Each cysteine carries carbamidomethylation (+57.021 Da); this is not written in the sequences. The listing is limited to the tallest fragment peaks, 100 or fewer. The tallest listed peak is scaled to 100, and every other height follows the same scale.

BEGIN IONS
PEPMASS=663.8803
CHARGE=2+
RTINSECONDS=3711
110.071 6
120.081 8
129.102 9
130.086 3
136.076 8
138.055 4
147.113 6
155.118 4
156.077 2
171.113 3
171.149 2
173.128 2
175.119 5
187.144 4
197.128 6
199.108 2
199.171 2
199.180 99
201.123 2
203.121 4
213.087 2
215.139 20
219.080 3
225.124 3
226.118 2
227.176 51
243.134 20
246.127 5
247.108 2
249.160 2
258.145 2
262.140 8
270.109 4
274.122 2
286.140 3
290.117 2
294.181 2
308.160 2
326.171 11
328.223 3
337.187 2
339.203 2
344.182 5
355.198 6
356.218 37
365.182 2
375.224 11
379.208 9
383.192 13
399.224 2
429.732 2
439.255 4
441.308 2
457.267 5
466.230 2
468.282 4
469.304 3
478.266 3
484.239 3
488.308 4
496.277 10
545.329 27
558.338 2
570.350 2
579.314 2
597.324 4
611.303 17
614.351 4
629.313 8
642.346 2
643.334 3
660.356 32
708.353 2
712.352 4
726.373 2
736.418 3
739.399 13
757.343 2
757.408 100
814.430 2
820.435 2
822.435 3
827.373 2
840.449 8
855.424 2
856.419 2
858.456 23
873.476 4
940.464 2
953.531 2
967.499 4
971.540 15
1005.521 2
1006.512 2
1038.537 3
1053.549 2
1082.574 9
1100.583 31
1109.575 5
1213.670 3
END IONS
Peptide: IIEITPN[+0.9840]GIIDK
ID confidence: high, 99%
Calculated monoisotopic mass: 1325.7442 Da
Matched intensity: 79%
Cleavages seen: 11 of 11
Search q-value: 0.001
Observed mass: 1325.746 Da
Residues whose order the peaks leave open: none
Fragment annotation: y1 at 147.113 | y2 at 262.140 | y3 at 375.224 | y4 at 488.308 | y5 at 545.329 | y6 at 660.356 | y7 at 757.408 | y7^2 at 379.208 | y8 at 858.456 | y8^2 at 429.732 | y9 at 971.540 | y10 at 1100.583 | y11 at 1213.670 | b2 at 227.176 | b3 at 356.218 | b4 at 469.304 | b5 at 570.350 | y1-H2O at 129.102 | y1-NH3 at 130.086 | y6-H2O at 642.346 | y6-NH3 at 643.334 | y7-H2O at 739.399 | y8-H2O at 840.449 | y9-H2O at 953.531 | y10-H2O at 1082.574 | a2 at 199.180 | a3 at 328.223 | a4 at 441.308 | int(GI) at 171.113 | int(IT-CO) at 187.144 | int(IT-H2O) at 197.128 | int(TP) at 199.108 | int(PN[+0.9840]) at 213.087 | int(IT) at 215.139 | int(IE-H2O) at 225.124 | int(IE) at 243.134 | int(PN[+0.9840]G) at 270.109 | int(N[+0.9840]GI) at 286.140 | int(EIT-H2O) at 326.171 | int(EIT) at 344.182 | int(PN[+0.9840]GI) at 383.192 | int(N[+0.9840]GII) at 399.224 | int(IEIT) at 457.267 | int(PN[+0.9840]GII) at 496.277 | int(PN[+0.9840]GIID) at 611.303

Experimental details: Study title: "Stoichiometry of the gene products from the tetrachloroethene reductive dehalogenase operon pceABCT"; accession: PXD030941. The origin of the sample is Dehalobacter restrictus. Digestion of the proteins employed trypsin. Instrument: Orbitrap Exploris 480; fragmentation: HCD.